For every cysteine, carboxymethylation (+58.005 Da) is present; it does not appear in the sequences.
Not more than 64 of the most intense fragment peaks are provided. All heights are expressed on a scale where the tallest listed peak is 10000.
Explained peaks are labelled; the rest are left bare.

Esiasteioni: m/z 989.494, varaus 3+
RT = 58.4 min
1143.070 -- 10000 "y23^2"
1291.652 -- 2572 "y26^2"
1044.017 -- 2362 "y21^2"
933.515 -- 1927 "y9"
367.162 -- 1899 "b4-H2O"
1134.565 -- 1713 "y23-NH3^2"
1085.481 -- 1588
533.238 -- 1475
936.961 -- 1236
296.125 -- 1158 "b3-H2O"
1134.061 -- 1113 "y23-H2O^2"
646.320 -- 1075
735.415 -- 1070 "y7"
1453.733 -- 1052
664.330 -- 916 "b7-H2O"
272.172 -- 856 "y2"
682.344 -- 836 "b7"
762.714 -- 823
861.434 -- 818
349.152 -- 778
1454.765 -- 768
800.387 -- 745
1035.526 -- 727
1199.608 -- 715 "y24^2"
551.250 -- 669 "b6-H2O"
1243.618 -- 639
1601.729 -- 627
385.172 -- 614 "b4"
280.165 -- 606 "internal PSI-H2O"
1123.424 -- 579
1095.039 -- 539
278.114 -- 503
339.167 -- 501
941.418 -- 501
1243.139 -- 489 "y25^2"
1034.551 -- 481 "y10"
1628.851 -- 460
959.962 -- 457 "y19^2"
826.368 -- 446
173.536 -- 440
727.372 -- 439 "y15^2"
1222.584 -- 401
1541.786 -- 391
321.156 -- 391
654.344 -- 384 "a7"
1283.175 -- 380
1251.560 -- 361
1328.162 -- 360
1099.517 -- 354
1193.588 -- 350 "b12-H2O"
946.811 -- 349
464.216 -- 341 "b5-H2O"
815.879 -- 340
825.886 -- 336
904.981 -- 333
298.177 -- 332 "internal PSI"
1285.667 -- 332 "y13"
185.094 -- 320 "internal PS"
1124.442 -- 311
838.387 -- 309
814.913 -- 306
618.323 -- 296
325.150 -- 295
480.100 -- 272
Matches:
1. EPSAPSIPTPAYQSSPAGGHTPTPPTPAPR, probability 90%
Modifications: none | Molecular formula: C131H200N36O43 | Monoisotopic mass: 2965.4570 Da | Share of listed intensity explained: 60% | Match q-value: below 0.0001 | Observed mass: 2965.460 Da

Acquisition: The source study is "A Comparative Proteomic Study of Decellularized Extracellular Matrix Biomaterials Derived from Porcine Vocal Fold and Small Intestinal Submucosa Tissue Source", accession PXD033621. The sample under study is from Sus scrofa. Sample details: material: vocal fold; treatment: decellularized. The digest was prepared with trypsin. MS instrument: Orbitrap Fusion.